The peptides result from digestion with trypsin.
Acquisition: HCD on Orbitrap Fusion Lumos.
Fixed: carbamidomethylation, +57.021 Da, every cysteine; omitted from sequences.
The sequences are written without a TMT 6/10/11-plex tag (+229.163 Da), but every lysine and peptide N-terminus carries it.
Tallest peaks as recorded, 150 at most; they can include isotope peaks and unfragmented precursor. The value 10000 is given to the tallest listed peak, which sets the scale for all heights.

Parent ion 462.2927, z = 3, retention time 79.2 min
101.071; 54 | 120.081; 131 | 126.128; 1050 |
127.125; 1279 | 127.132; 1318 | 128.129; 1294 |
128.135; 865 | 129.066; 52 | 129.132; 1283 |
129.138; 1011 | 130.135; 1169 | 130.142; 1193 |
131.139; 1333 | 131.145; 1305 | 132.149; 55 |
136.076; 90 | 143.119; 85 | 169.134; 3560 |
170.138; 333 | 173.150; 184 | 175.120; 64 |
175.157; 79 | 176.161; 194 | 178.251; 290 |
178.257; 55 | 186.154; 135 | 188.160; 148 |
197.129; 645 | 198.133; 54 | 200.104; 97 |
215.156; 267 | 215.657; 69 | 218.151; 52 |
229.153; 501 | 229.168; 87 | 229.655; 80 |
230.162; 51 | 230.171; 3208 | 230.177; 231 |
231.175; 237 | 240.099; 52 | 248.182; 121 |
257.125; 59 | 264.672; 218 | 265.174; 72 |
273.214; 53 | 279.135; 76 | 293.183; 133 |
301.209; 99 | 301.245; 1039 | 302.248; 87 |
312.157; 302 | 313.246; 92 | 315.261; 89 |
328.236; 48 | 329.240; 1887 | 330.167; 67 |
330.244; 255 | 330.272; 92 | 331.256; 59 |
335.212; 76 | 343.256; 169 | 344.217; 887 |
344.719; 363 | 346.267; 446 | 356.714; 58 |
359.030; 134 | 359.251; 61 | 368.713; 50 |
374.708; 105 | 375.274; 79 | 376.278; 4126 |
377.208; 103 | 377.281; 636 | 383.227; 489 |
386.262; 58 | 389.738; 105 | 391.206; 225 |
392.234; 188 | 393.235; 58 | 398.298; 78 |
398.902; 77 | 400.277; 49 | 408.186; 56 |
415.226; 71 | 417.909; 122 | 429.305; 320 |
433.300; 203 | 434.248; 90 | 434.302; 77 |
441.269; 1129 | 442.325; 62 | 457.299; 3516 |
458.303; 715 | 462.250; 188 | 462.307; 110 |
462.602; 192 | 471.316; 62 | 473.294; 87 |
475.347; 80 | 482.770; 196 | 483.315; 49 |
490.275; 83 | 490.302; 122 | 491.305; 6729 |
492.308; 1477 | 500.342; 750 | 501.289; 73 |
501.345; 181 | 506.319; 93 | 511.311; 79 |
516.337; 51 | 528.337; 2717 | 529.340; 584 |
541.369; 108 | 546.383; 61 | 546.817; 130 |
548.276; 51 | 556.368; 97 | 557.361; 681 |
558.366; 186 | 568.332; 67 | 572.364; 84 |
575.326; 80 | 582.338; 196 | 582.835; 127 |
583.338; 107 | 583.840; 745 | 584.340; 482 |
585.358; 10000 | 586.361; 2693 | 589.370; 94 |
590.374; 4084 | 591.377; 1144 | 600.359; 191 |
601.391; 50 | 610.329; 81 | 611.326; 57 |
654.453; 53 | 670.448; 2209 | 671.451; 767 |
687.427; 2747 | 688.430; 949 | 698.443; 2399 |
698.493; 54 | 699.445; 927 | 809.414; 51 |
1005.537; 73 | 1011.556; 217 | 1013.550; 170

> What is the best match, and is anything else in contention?
VQAGLPVDK
Estimated confidence: 99%
Competing matches: n/a

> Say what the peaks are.
  101.071 imm. Q
  126.128 reporter ion
  127.125 reporter ion
  127.132 reporter ion
  128.129 reporter ion
  128.135 reporter ion
  129.066 AG internal
  129.132 reporter ion
  129.138 reporter ion
  130.135 reporter ion
  130.142 reporter ion
  131.139 reporter ion
  131.145 reporter ion
  132.149 reporter ion isotope
  169.134 PV-CO internal
  170.138 PV-CO internal isotope
  197.129 PV internal
  198.133 PV internal isotope
  200.104 QA internal
  230.171 cleaved tag
  231.175 cleaved tag isotope
  257.125 QAG internal
  301.245 a1
  302.248 a1 isotope
  312.157 PVD internal
  329.240 b1
  330.244 b1 isotope
  335.212 y4-H2O²⁺
  344.217 y4²⁺
  344.719 y4²⁺ isotope
  359.251 y1-NH3
  376.278 y1
  377.281 y1 isotope
  429.305 a2
  457.299 b2
  458.303 b2 isotope
  473.294 y2-H2O
  491.305 y2
  492.308 y2 isotope
  500.342 a3
  501.345 a3 isotope
  511.311 b3-NH3
  528.337 b3
  529.340 b3 isotope
  557.361 a4
  558.366 a4 isotope
  568.332 b4-NH3
  572.364 y3-H2O
  585.358 b4
  586.361 b4 isotope
  590.374 y3
  591.377 y3 isotope
  670.448 a5
  671.451 a5 isotope
  687.427 y4
  688.430 y4 isotope
  698.443 b5
  699.445 b5 isotope